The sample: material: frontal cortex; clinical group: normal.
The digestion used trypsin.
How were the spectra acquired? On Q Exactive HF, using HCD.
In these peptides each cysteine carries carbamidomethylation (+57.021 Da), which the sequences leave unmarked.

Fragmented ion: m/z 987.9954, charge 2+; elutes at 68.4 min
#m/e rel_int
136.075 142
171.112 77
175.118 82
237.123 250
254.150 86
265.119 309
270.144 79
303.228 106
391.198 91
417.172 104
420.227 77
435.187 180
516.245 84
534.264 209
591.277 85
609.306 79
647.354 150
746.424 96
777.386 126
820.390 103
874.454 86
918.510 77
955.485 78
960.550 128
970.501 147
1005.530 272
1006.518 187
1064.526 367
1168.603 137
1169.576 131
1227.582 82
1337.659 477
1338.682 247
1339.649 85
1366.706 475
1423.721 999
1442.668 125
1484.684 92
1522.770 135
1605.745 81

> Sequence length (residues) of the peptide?
Length: 18 residues.

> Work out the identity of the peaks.
136.075 (imm(Y)), 171.112 (int AV), 237.123 (a2), 254.150 (int VGP), 265.119 (b2), 420.227 (y3), 435.187 (b4-H2O), 534.264 (y4), 591.277 (b6-H2O), 647.354 (y5), 746.424 (y6), 918.510 (y8), 1005.530 (y9), 1168.603 (y10), 1366.706 (y12), 1423.721 (y13), 1522.770 (y14)

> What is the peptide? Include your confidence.
TYTSVGPTYSTAVLNCLK
P(correct): 99%

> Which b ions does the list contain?
b2.

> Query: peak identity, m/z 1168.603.
Identity of m/z 1168.603: y10 - the last 10 residues (YSTAVLNCLK), charge 1+.